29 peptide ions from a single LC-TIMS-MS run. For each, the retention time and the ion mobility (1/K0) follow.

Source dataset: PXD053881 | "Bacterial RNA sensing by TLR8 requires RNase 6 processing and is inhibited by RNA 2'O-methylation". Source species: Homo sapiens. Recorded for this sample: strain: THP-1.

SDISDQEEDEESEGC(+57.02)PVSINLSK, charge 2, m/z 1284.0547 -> 1/K0 1.260, RT 55.7 min
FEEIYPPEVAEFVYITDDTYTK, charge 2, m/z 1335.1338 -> 1/K0 1.349, RT 91.5 min
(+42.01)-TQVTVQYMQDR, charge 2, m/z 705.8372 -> 1/K0 0.984, RT 45.0 min
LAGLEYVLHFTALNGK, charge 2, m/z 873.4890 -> 1/K0 1.149, RT 85.0 min
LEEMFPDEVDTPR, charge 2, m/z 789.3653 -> 1/K0 1.026, RT 60.6 min
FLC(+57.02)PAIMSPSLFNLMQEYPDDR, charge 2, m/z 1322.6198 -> 1/K0 1.325, RT 92.2 min
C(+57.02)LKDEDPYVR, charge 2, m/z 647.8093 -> 1/K0 0.947, RT 17.0 min
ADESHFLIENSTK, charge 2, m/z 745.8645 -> 1/K0 1.021, RT 30.9 min
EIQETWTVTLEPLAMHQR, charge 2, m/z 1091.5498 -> 1/K0 1.231, RT 76.5 min
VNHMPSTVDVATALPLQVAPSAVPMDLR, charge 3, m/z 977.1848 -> 1/K0 1.015, RT 84.3 min
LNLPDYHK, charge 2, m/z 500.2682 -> 1/K0 0.846, RT 27.2 min
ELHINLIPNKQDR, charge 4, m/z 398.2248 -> 1/K0 0.759, RT 40.0 min
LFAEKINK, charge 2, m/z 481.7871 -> 1/K0 0.822, RT 44.4 min
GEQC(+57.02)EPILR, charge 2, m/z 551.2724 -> 1/K0 0.861, RT 20.2 min
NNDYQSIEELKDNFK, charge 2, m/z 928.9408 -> 1/K0 1.113, RT 59.0 min
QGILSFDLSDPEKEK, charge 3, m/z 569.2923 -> 1/K0 0.865, RT 66.1 min
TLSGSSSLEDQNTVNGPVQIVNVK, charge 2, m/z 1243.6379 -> 1/K0 1.299, RT 64.5 min
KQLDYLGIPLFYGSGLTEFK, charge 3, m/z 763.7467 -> 1/K0 0.922, RT 88.2 min
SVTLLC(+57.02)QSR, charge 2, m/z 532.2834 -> 1/K0 0.856, RT 27.5 min
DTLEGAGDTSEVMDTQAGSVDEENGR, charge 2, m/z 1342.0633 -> 1/K0 1.304, RT 51.5 min
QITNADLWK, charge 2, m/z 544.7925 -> 1/K0 0.864, RT 42.2 min
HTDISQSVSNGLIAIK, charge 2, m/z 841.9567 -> 1/K0 1.107, RT 55.8 min
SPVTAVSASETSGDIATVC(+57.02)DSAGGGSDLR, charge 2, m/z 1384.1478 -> 1/K0 1.335, RT 61.6 min
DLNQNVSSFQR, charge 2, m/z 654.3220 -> 1/K0 0.922, RT 33.7 min
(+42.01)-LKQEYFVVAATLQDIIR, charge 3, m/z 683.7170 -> 1/K0 0.951, RT 93.1 min
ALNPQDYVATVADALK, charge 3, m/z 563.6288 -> 1/K0 0.837, RT 86.0 min
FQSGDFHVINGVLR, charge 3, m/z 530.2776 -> 1/K0 0.822, RT 62.6 min
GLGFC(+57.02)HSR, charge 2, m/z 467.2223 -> 1/K0 0.830, RT 10.2 min
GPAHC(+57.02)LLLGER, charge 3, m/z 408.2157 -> 1/K0 0.715, RT 27.8 min